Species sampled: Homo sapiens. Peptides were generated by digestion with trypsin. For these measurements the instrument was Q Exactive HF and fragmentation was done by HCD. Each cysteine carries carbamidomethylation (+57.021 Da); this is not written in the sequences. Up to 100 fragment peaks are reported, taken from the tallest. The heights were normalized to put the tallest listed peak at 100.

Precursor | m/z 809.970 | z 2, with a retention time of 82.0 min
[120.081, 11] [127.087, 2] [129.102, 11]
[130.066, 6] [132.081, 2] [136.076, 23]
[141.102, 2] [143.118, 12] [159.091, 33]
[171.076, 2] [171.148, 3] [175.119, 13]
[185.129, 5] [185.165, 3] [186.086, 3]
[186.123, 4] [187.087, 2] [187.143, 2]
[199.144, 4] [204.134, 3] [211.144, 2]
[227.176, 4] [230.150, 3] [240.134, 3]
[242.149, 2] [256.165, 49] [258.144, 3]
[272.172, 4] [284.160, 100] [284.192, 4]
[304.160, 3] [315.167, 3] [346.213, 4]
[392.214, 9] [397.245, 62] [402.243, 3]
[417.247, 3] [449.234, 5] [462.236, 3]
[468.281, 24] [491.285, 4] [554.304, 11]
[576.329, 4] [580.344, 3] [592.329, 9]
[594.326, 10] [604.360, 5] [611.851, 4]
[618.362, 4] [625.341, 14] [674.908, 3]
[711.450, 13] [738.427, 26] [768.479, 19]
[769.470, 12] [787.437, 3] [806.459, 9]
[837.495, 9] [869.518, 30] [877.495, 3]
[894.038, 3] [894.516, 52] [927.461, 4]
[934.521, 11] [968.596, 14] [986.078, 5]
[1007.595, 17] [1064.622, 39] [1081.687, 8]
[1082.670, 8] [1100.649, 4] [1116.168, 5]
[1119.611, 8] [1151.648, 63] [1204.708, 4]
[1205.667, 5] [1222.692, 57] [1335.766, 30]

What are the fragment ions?
175.119 = y1, 304.160 = y2, 417.247 = y3, 554.304 = y4, 625.341 = y5, 738.427 = y6, 837.495 = y7, 894.516 = y8, 1007.595 = y9, 1064.622 = y10, 1151.648 = y11, 576.329 = y11²⁺, 1222.692 = y12, 611.851 = y12²⁺, 1335.766 = y13, 171.076 = b2, 284.160 = b3, 397.245 = b4, 468.281 = b5, 877.495 = y8-NH3, 1205.667 = y12-NH3, 594.326 = b7-H2O, 256.165 = a3, 185.129 = internal LA, 227.176 = internal IL, 240.134 = internal SGL-H2O, 258.144 = internal SGL, 315.167 = internal SGLG

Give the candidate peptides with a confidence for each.
(ac)-AGILASGLGVLAHLER - confident, 99%

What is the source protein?
Isoform 2 of Centromere protein O (CENPO, Q9BU64-2), residues 2 to 17.